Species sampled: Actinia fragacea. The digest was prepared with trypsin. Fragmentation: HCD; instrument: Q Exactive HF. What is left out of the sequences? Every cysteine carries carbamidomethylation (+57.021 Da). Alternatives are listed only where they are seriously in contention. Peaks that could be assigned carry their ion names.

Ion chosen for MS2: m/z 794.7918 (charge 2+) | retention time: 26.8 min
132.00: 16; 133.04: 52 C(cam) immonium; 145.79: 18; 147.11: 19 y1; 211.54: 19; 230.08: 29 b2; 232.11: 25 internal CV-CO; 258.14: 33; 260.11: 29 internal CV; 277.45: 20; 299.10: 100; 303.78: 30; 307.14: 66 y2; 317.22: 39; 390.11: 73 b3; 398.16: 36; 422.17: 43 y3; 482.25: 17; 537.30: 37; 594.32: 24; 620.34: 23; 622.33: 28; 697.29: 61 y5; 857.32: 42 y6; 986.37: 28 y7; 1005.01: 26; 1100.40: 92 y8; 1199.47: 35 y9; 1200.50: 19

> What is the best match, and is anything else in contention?
DNCVNECFQDCK
Est. probability: 0.99

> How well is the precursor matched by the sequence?
Theoretical m/z = 794.7949, thus error = -3.9 ppm.

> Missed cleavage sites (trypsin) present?
No.

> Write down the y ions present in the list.
y1, y2, y3, y5, y6, y7, y8 and y9.